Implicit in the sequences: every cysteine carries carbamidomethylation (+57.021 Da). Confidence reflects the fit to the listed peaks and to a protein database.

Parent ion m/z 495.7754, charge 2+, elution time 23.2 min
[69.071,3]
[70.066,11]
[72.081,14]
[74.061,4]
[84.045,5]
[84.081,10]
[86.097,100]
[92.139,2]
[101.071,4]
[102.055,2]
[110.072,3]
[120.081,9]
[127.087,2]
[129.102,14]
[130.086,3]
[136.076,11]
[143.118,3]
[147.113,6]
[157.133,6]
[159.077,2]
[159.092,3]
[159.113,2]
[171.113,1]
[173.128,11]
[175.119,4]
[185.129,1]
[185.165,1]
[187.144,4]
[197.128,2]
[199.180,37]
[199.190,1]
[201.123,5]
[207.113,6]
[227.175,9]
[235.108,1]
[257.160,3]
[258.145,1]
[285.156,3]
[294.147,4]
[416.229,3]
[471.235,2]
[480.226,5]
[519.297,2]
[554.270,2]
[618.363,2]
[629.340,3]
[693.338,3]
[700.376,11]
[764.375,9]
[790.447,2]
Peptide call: IIAGGVWM(+15.99)K
Match confidence: 99%
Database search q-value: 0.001
Source protein: FAD binding domain in molybdopterin dehydrogenase (RIL182_01963, C7GE76)
Residues: 27-35
Neutral mass: 989.536 Da
Marked peaks: 72.081 = V immonium | 84.081 = K-NH3 immonium | 86.097 = L/I immonium | 129.102 = y1-H2O | 130.086 = y1-NH3 | 147.113 = y1 | 157.133 = IA-CO internal | 159.092 = W immonium | 185.129 = IA internal | 199.180 = a2 | 227.175 = b2 | 285.156 = AGGV internal | 294.147 = y2 | 416.229 = y3-CH4SO | 480.226 = y3 | 629.340 = y6-CH4SO | 693.338 = y6 | 700.376 = y7-CH4SO | 764.375 = y7

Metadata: Species: Roseburia intestinalis L1-82. Recorded for this sample: strain: L1-82; genome: PRJNA30005; medium: YCFA with 0.5% acetylated galactoglucomannan; time: mid-exponential phase. Proteins were subjected to digestion with trypsin. The mass spectrometer used was Q Exactive, with HCD as the fragmentation method.